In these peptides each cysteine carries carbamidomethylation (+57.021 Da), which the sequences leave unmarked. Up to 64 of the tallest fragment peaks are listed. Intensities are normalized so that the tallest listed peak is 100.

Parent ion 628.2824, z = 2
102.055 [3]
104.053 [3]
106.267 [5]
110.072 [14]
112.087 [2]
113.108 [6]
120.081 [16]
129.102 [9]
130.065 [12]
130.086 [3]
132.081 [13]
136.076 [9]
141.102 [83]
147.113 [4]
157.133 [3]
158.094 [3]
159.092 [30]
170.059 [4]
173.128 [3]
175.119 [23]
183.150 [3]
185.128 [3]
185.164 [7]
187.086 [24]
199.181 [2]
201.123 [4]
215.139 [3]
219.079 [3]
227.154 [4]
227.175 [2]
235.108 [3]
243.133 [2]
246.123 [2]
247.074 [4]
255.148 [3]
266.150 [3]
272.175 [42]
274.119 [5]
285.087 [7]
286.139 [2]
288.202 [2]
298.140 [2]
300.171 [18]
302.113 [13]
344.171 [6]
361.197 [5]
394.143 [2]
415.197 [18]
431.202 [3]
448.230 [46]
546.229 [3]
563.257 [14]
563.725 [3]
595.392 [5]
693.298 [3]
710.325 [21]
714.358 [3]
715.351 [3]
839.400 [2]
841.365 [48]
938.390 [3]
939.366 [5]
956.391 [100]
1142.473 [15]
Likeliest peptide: LWDMFDSWR
Certainty: 0.99
PTMs: none | Theoretical neutral mass: 1254.5492 Da | Explained intensity: 62% | Protein: Periodic tryptophan protein 2 homolog (PWP2, Q15269) | Residues: 527-535 | Species: Homo sapiens | Observed mass: 1254.550 Da | Stretches of unproven order: none
Peaks accounted for: 104.053 is imm M, 112.087 is imm R-NH3, 120.081 is imm F, 158.094 is y1-NH3, 159.092 is imm W, 175.119 is y1, 219.079 is int(DM-CO), 246.123 is int(SW-CO), 247.074 is int(DM), 272.175 is a2, 274.119 is int(SW), 300.171 is b2, 302.113 is int(WD), 344.171 is y2-NH3, 361.197 is y2, 394.143 is int(DMF), 415.197 is b3, 431.202 is y3-NH3, 448.230 is y3, 563.257 is y4, 710.325 is y5, 841.365 is y6, 939.366 is y7-NH3, 956.391 is y7, 1142.473 is y8

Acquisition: The sample was obtained from Homo sapiens. The sample was digested using trypsin. The measurements used Q Exactive Plus as the mass spectrometer and HCD for fragmentation.